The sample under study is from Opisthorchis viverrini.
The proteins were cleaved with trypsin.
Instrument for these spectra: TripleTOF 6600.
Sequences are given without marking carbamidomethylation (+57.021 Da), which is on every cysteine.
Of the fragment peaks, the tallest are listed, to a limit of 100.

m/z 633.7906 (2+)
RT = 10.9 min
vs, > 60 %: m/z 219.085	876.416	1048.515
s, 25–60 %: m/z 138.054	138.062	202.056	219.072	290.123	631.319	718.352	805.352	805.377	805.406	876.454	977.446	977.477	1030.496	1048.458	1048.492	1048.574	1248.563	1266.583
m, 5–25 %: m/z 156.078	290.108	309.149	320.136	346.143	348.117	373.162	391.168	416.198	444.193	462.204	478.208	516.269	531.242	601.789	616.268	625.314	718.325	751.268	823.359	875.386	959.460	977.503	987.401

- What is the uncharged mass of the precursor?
  Result 1265.567 Da; calc: (m/z − 1.00728) × 2.

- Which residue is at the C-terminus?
  R = arginine.

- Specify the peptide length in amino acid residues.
  The peptide is 12 residues long.

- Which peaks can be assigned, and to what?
  631.319: y5
718.352: y6 +S
805.377: y7 +S
876.416: y8 +A
977.477: y9 +T
1048.492: y10 +A
219.085: b2 +AM[Oxidation]
290.123: b3 +A
391.168: b4 +T
462.204: b5 +A
959.460: y9-H2O
1030.496: y10-H2O
373.162: b4-H2O
444.193: b5-H2O
1266.583: p

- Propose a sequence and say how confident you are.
  AM[Oxidation]ATASSDNNLR (confidence 99%)

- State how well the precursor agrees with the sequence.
  Theoretical m/z = 633.7908, thus error = -0.3 ppm.

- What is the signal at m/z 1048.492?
  It is y10 at m/z 1048.492: the last 10 residues (ATASSDNNLR), charge 1+.